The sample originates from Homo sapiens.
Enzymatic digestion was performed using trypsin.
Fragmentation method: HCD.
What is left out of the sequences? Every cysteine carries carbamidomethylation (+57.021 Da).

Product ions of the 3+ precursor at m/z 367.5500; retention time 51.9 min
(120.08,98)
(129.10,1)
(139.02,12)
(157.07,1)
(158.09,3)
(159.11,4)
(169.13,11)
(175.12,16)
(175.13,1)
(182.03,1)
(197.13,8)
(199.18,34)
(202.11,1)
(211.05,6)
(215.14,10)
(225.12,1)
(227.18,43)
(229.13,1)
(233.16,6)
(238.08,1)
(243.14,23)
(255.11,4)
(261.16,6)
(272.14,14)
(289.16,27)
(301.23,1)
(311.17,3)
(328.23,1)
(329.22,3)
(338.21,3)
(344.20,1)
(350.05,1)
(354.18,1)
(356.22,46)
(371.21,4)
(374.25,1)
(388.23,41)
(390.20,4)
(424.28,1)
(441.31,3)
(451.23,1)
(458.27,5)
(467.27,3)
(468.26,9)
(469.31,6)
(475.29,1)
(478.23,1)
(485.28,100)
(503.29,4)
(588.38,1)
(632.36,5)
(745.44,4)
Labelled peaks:
  120.08 Imm-F
  158.09 y(1)-NH3
  169.13 int PV-CO
  175.12 y(1)
  197.13 int PV
  199.18 a(2)
  227.18 b(2)
  233.16 int LF-CO
  243.14 y(4)^2
  261.16 int LF
  272.14 y(2)-NH3
  289.16 y(2)
  311.17 int PVN
  328.23 a(3)
  338.21 b(3)-H2O
  344.20 int FPV
  356.22 b(3)
  371.21 y(3)-NH3
  388.23 y(3)
  390.20 int ELF
  441.31 a(4)
  467.27 y(4)-H2O
  468.26 y(4)-NH3
  469.31 b(4)
  485.28 y(4)
  503.29 int LELF
  632.36 y(5)
  745.44 y(6)
Sequence: LLELFPVNR
Posterior probability: 90%
Calculated mass: 1099.6390 Da
Bond coverage: 7 of 8
Protein match: eIF5-mimic protein 1 (BZW2, Q9Y6E2)
Residues: 216-224
Protein's organism: Homo sapiens
Precursor neutral mass: 1099.628 Da